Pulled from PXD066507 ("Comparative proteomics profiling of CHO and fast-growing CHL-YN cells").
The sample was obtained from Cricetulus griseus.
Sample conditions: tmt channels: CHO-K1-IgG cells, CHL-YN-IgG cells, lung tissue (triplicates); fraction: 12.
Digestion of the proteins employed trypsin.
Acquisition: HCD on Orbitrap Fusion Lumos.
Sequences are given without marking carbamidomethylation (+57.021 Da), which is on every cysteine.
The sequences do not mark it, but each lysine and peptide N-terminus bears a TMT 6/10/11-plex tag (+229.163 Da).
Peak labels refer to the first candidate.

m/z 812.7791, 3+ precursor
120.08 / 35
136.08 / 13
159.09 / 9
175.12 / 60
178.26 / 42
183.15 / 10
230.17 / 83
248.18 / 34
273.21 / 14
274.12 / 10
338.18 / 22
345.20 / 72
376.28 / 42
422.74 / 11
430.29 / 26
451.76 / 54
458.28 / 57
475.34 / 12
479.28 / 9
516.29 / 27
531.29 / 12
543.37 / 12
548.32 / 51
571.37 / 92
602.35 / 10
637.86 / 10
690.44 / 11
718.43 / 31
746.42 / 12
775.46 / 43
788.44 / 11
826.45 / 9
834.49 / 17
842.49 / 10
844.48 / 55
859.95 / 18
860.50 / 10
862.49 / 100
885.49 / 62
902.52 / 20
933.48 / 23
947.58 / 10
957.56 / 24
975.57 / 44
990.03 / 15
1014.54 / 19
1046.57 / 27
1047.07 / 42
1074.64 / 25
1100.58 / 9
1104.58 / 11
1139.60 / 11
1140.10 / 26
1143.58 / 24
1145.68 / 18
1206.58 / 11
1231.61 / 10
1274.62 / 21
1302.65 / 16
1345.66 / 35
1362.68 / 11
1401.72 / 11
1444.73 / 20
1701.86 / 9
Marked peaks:
- 120.08: imm F
- 136.08: imm Y
- 175.12: y1+
- 230.17: whole tag
- 338.18: y2+
- 345.20: b1+
- 430.29: a2+
- 451.76: y7++
- 458.28: b2+
- 516.29: y8++
- 531.29: y4-NH3+
- 543.37: a3+
- 548.32: y4+
- 571.37: b3+
- 690.44: a4+
- 718.43: b4+
- 775.46: b5+
- 788.44: y6-NH3+
- 834.49: a6+
- 844.48: b6-H2O+
- 859.95: y15++
- 862.49: b6+
- 885.49: y7-NH3+
- 902.52: y7+
- 933.48: y16++
- 947.58: a7+
- 957.56: b7-H2O+
- 975.57: b7+
- 990.03: y17++
- 1014.54: y8-NH3+
- 1046.57: y18++
- 1047.07: y18++ isotope
- 1074.64: b8+
- 1143.58: y9-NH3+
- 1145.68: b9+
- 1274.62: y10-NH3+
- 1345.66: y11-NH3+
- 1362.68: y11+
- 1444.73: y12-NH3+
- 1701.86: y15-NH3+
Assignment: DLLFGSIVAMEEPTRPIYR - 99%
PTMs: only the fixed ones
Molecular formula: C108[13C]4H179N26[15N]O31S
Calculated mass: 2435.3086 Da
Mass error: +2.8 ppm